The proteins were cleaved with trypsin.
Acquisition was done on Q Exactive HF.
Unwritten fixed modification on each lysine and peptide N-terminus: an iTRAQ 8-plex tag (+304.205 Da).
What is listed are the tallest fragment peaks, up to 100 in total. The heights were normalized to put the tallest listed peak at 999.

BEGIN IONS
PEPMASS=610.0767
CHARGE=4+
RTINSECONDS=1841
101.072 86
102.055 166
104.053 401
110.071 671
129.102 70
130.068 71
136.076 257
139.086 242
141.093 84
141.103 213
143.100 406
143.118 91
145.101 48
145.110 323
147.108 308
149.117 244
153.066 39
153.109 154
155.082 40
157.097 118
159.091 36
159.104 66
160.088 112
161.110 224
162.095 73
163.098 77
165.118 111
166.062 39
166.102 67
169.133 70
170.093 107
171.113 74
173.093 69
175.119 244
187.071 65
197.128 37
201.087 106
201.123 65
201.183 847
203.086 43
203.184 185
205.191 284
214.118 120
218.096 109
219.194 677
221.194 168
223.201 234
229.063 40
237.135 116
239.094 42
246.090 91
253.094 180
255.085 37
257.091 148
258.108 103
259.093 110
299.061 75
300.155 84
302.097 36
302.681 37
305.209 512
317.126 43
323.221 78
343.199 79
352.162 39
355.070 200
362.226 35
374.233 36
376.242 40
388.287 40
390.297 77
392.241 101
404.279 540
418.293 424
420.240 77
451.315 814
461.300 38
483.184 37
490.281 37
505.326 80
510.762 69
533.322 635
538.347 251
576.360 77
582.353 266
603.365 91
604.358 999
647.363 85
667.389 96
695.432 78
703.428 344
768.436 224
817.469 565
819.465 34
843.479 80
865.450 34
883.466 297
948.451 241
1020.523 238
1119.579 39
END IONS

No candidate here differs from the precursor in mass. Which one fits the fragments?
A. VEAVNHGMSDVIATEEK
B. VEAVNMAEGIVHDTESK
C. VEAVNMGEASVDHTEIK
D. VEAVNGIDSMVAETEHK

B = VEAVNMAEGIVHDTESK. Matched b and y ions by option: 6 for A, 13 for B, 6 for C and 6 for D.

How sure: very strong, 99%
What each peak is: y1 = 451.315, y2 = 538.347, y3 = 667.389, y4 = 768.436, y5 = 883.466, y6 = 1020.523, y6++ = 510.762, y7 = 1119.579, b1 = 404.279, b2 = 533.322, b3 = 604.358, b4 = 703.428, b5 = 817.469, y5-H2O = 865.450, a2 = 505.326, a3 = 576.360, internal-AEG = 258.108, internal-EAV = 300.155, internal-NMA = 317.126, internal-VHD = 352.162, internal-HDTE = 483.184, E immonium = 102.055, M immonium = 104.053, H immonium = 110.071, intact tag = 305.209